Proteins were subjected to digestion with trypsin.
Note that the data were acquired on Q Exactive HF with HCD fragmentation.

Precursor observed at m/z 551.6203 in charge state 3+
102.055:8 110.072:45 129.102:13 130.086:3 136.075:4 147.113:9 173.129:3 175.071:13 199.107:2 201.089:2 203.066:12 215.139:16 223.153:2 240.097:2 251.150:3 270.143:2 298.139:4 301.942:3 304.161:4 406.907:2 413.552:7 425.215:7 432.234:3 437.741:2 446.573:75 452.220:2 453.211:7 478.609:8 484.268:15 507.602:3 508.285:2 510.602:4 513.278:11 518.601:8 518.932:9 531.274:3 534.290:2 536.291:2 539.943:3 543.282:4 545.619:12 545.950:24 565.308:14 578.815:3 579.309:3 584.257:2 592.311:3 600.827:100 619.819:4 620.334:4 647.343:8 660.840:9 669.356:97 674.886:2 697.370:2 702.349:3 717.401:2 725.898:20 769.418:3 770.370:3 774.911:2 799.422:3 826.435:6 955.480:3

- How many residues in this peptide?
  Length: 15 residues.

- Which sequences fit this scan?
  DSLHANTANRRTTPV
Confidence: 99%
Other possibilities: none close

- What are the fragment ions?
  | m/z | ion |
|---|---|
| 110.072 | H immonium |
| 175.071 | a2 |
| 199.107 | TP internal |
| 203.066 | b2 |
| 215.139 | y2 |
| 251.150 | LH internal |
| 298.139 | b3-H2O |
| 425.215 | a4 |
| 446.573 | y12^3 |
| 453.211 | b4 |
| 484.268 | y13^3 |
| 508.285 | y9^2 |
| 513.278 | y14^3 |
| 545.619 | precursor-H2O^3 |
| 545.950 | precursor-NH3^3 |
| 565.308 | y10^2 |
| 592.311 | y11-NH3^2 |
| 600.827 | y11^2 |
| 660.840 | y12-NH3^2 |
| 669.356 | y12^2 |
| 725.898 | y13^2 |
| 769.418 | y14^2 |